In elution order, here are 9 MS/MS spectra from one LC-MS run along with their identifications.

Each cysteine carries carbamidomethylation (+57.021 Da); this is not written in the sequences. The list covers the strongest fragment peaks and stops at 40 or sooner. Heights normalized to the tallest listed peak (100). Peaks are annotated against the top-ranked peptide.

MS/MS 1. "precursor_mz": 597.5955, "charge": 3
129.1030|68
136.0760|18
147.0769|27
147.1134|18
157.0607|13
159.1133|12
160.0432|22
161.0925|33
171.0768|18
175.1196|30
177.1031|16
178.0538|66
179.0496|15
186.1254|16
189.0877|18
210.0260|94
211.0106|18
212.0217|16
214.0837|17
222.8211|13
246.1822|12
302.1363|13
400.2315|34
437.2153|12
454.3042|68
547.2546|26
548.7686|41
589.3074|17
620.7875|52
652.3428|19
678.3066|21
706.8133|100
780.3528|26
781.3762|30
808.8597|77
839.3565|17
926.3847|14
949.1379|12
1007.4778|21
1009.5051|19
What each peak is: 175.1196 [y1+ +R], 547.2546 [y11++], 620.7875 [y12++ +F], 706.8133 [y14++ +GD], 780.3528 [y15++ +F], 808.8597 [y16++ +G], 157.0607 [b2-H2O+], 214.0837 [b3-H2O+], 147.0769 [a2+]
ID: SSGFGDFGSDRSSQSGGR
Confidence: 90%
PTMs: none
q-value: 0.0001
Neutral mass: 1789.765 Da

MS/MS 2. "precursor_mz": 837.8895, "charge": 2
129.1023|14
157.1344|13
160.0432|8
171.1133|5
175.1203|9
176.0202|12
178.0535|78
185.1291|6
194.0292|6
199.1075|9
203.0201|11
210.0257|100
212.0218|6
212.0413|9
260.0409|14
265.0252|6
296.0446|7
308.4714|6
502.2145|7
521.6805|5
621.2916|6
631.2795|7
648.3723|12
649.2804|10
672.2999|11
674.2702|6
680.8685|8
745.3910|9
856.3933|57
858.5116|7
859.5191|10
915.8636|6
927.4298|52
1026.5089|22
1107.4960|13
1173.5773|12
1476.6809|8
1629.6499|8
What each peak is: 175.1203 [y1+ +R], 672.2999 [y6+], 856.3933 [y8+ +PS], 927.4298 [y9+ +A], 1026.5089 [y10+ +V], 1173.5773 [y11+ +F], 1476.6809 [y14+ +SSE], 199.1075 [b2+ +TP], 502.2145 [b5+ +SSE], 649.2804 [b6+ +F], 631.2795 [b6-H2O+], 171.1133 [a2+], 621.2916 [a6+]
ID: TPSSEFVAPSPGNNDR
Confidence: 90%
PTMs: none
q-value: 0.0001
Neutral mass: 1673.764 Da

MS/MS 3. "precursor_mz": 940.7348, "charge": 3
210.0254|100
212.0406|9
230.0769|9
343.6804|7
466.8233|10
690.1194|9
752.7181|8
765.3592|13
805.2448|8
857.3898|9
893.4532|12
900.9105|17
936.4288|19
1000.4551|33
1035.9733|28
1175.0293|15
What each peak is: 765.3592 [y7+], 893.4532 [y8+ +K], 857.3898 [y16++], 900.9105 [y17++ +S], 936.4288 [y18++ +A], 1000.4551 [y20++ +GA], 1035.9733 [y21++ +A], 1175.0293 [y23++ +DY], 230.0769 [b2+ +DN]
ID: DNNQDYAGAASGGGGYWQDKANYGQGR
Confidence: 90%
PTMs: none
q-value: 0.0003
Neutral mass: 2819.183 Da

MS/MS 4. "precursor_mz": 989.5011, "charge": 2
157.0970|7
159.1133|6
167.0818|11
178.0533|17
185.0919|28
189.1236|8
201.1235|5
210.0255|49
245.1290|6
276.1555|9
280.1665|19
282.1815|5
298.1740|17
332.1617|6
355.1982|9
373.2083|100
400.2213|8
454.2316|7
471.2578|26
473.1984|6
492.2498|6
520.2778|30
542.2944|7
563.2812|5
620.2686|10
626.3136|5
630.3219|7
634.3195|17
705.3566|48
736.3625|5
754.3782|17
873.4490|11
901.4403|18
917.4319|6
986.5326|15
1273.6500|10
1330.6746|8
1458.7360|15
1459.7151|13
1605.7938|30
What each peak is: 189.1236 [y2+ +LG], 276.1555 [y3+ +S], 373.2083 [y4+ +P], 520.2778 [y5+ +F], 1273.6500 [y13+], 492.2498 [b4+], 563.2812 [b5+ +A], 634.3195 [b6+ +A], 705.3566 [b7+ +A], 873.4490 [b9+ +PA], 986.5326 [b10+ +I], 630.3219 [b13++ +GDT], 1330.6746 [b14+ +A], 1458.7360 [b15+ +Q], 1605.7938 [b16+ +F], 355.1982 [y4-H2O+], 917.4319 [y9-H2O+], 157.0970 [int. PS-CO], 167.0818 [int. PS-H2O], 185.0919 [int. PS], 201.1235 [int. SL], 245.1290 [int. FP], 280.1665 [int. PSL-H2O], 282.1815 [int. PAI], 298.1740 [int. PSL], 332.1617 [int. FPS], 400.2213 [int. AKEA], 454.2316 [int. PAIGD]
ID: YAKEAAAPAIGDTAQFPSLG
Confidence: 99%
PTMs: none
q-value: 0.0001
Neutral mass: 1976.988 Da

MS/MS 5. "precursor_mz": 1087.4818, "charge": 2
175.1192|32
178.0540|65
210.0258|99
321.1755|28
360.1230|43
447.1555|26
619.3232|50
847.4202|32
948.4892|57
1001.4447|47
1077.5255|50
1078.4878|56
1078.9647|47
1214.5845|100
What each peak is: 175.1192 [y1+ +R], 619.3232 [y5+], 948.4892 [y8+ +TVE], 1077.5255 [y9+ +E], 1214.5845 [y10+ +H], 360.1230 [b3+ +(ac)-MDA], 447.1555 [b4+ +S], 1078.9647 [precursor-NH3++]
ID: (ac)-MDASQEQQHETVEEMLAR
Confidence: 90%
PTMs: acetylation on the N-terminus
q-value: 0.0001
Neutral mass: 2172.949 Da

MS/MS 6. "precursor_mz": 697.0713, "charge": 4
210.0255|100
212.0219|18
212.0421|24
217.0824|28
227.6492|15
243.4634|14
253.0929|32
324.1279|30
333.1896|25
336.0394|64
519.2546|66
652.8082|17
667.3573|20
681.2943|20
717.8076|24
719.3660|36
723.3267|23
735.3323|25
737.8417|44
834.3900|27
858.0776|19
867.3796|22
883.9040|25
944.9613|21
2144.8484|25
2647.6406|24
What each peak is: 333.1896 [y3+ +SAR], 519.2546 [y5+ +AD], 719.3660 [y7+ +TV], 834.3900 [y8+ +D], 253.0929 [b2+ +DH], 324.1279 [b3+ +A], 681.2943 [b11++], 737.8417 [b12++ +L], 723.3267 [b17+++]
ID: DHANYYSPRQELYQWDTVADSAR
Confidence: 90%
PTMs: none
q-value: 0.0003
Neutral mass: 2784.256 Da

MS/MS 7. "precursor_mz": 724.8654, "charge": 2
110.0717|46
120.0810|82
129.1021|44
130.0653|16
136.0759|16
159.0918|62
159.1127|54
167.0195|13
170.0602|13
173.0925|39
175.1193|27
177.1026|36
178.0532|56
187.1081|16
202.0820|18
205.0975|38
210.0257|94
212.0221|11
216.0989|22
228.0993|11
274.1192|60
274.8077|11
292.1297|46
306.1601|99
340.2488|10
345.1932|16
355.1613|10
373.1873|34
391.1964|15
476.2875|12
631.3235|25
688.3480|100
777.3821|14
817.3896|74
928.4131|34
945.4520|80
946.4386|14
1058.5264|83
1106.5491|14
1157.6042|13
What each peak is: 175.1193 [y1+ +R], 306.1601 [y2+ +M], 631.3235 [y5+ +PLD], 688.3480 [y6+ +G], 817.3896 [y7+ +E], 945.4520 [y8+ +Q], 1058.5264 [y9+ +L], 1157.6042 [y10+ +V], 205.0975 [b2+ +GF], 292.1297 [b3+ +S], 391.1964 [b4+ +V], 928.4131 [y8-NH3+], 274.1192 [b3-H2O+], 373.1873 [b4-H2O+], 177.1026 [a2+], 159.1127 [int. SV-CO], 187.1081 [int. SV], 120.0810 [immonium F]
ID: GFSVLQEGPLDMR
Confidence: 99%
PTMs: none
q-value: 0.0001
Neutral mass: 1447.716 Da

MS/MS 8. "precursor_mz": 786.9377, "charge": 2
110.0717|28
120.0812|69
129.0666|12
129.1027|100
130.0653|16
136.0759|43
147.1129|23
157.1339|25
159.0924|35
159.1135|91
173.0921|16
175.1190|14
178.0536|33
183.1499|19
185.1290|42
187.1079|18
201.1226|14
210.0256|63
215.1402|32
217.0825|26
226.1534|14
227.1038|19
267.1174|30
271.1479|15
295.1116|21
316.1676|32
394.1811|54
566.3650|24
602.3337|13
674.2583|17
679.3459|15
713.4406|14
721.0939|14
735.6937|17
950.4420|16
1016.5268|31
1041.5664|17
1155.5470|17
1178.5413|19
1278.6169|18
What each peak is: 147.1129 [y1+ +K], 1016.5268 [y10+], 185.1290 [b2+ +AL], 316.1676 [b3+ +M], 713.4406 [b7+], 129.1027 [y1-H2O+], 157.1339 [a2+]
ID: ALMLKGVEDLADAVK
Confidence: 90%
PTMs: none
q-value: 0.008
Neutral mass: 1571.861 Da

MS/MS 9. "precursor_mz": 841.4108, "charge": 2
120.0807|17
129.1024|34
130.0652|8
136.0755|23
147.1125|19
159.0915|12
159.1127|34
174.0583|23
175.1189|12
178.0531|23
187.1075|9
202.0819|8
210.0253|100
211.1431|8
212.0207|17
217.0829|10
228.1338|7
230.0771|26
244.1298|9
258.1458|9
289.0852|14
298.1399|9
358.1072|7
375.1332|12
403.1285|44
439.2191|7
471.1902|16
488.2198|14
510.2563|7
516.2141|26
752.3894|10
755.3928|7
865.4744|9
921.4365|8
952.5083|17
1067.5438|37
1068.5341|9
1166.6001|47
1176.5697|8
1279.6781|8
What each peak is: 147.1125 [y1+ +K], 439.2191 [y3+ +YE], 510.2563 [y4+ +A], 752.3894 [y6+ +NK], 865.4744 [y7+ +L], 952.5083 [y8+ +S], 1067.5438 [y9+ +D], 1166.6001 [y10+ +V], 1279.6781 [y11+ +I], 174.0583 [b1+ +(ac)-M], 289.0852 [b2+ +D], 403.1285 [b3+ +N], 516.2141 [b4+ +I], 129.1024 [y1-H2O+], 258.1458 [y2-H2O+], 375.1332 [a3+], 488.2198 [a4+], 202.0819 [int. DN-CO], 228.1338 [int. NI], 230.0771 [int. DN], 136.0755 [immonium Y]
ID: (ac)-MDNIVDSLNKAYEK
Confidence: 99%
PTMs: acetylation on the N-terminus
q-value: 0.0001
Neutral mass: 1680.807 Da

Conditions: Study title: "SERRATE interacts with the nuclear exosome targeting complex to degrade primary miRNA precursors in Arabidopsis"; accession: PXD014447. Taxon: Arabidopsis thaliana. Flowers ground in liquid nitrogen, lysed, anti-GFP or anti-FLAG magnetic microbead IP (μMACS), elution, trypsin digestion; nanoLC-MS/MS on EASY-nanoLC-1000 with Q Exactive Plus; Mascot/Proline, spectral counting. The digestion used trypsin.